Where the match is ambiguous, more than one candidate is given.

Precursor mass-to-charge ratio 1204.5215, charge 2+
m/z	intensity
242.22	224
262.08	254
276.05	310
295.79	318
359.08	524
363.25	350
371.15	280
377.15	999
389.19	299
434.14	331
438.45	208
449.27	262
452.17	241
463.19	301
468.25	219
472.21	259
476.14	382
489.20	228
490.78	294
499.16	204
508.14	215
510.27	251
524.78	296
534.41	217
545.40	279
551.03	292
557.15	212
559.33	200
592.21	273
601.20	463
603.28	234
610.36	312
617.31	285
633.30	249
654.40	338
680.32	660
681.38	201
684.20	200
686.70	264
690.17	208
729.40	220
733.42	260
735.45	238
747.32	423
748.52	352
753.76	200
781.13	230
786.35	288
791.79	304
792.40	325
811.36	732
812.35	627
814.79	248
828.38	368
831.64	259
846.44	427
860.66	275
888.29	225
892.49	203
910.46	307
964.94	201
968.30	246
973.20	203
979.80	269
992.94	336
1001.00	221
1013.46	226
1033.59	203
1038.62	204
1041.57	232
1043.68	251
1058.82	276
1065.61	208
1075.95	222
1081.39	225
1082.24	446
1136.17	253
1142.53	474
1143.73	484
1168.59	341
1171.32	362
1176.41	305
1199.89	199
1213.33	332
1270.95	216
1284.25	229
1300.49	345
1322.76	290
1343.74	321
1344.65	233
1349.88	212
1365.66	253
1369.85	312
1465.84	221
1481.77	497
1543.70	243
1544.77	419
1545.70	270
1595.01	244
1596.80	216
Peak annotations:
508.14  y4
680.32  y6 +GD
811.36  y7 +M
910.46  y8 +V
1041.57  y9 +M
1142.53  y10 +T
1544.77  y14
363.25  b3 +C[Carbamidomethyl]SD
733.42  b7-H2O
846.44  b8-H2O
681.38  y6 iso1
1545.70  y14 iso1
Leading candidate: C[Carbamidomethyl]SDVSTTIDSSLTMVMGDDM[Oxidation]VK (high)
Modified residues: carbamidomethylation on C1 and oxidation on M20
Chemical formula: C95H162N24O40S4
Bond coverage: 8 of 21
Observed mass: 2407.028 Da
Residues the ladder does not order: C1-D3, V4-I8, D9-L12, G17-D18, D19-K22

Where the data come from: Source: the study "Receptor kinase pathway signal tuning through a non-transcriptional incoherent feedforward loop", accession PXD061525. Sample: Arabidopsis thaliana. The study asks how CLE45 peptide signalling through the receptor kinase BAM3 regulates its downstream effector MAKR5 in Arabidopsis vascular development. MAKR5-GFP was immunoprecipitated from wild-type or bam3-2 backgrounds after mock or CLE45 treatment in three experiments (roots, seedlings, VISUAL-assay cotyledons). Interactors and MAKR5 phosphorylation were analysed by LC-MS/MS. Conditions of this sample: treatment: CLE45 peptide; material: roots; dose: 20 nM; time: 3 h treatment; extract: anti-GFP immunoprecipitate, gel lane 15-250 kDa. enzyme=trypsin. Analysis was carried out on Orbitrap Fusion. Fragment tolerance: 0.5 m/z.